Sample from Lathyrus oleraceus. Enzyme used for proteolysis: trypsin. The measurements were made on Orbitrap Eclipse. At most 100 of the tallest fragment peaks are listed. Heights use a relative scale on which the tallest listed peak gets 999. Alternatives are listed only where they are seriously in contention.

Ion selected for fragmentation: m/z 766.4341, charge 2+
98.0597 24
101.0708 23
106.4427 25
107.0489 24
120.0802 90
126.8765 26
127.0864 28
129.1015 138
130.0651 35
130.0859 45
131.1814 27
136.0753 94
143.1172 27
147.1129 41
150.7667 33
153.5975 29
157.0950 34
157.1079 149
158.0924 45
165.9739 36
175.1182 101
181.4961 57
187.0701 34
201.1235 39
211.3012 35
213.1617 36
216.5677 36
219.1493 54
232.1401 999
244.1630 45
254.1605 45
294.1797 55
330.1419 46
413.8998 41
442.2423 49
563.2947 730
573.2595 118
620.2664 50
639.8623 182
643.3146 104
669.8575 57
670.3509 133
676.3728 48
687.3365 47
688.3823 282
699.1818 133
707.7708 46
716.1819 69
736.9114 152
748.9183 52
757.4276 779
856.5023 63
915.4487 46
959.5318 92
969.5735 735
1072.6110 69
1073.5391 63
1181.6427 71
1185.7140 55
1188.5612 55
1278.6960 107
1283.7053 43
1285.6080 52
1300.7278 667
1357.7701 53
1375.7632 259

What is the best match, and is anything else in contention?
RPPPDLPSVLLDGR
P(correct): 0.99

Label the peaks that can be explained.
- y1-H2O, 157.11
- y1-NH3, 158.09
- y1, 175.12
- int. VL, 213.16
- y2, 232.14
- b2, 254.16
- y3-NH3, 330.14
- y4-H2O, 442.24
- b5, 563.29
- y12++, 639.86
- b6, 676.37
- y13++, 688.38
- p-H2O++, 757.43
- y8, 856.50
- b9, 959.53
- y9, 969.57
- b10, 1072.61
- y11, 1181.64
- b11, 1185.71
- y12, 1278.70
- b12-NH3, 1283.71
- b12, 1300.73
- b13, 1357.77
- y13, 1375.76